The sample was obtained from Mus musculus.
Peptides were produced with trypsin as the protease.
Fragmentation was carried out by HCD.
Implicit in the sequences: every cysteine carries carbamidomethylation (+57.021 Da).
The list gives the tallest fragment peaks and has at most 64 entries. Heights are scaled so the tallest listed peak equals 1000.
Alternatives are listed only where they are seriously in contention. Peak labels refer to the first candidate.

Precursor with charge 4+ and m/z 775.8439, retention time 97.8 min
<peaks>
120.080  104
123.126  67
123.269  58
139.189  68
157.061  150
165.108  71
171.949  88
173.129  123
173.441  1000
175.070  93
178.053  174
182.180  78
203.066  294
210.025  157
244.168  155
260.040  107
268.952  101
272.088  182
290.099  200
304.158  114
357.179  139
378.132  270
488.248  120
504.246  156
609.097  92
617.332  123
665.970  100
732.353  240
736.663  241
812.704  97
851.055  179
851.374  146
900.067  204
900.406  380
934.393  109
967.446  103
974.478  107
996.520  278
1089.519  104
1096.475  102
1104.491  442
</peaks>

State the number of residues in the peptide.
Length: 27 residues.

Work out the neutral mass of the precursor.
The neutral mass is 3099.346 Da, from (m/z − 1.00728) × 4.

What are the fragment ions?
304.158: y2, 504.246: y4, 617.332: y5, 732.353: y6, 974.478: y8, 1089.519: y9, 934.393: y16++, 665.970: y17+++, 1104.491: y19++, 736.663: y19+++, 812.704: y21+++, 851.055: y22+++, 900.067: y23+++, 203.066: b2, 290.099: b3, 272.088: b3-H2O, 175.070: a2, 378.132: int. FDD, 120.080: imm(F), 900.406: y23+++ isotope

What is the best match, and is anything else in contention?
1. SDSLFDDLPDKTMNSESEDNKDIAEER | 99%

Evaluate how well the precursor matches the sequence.
Computed m/z 775.8438, giving +0.1 ppm error.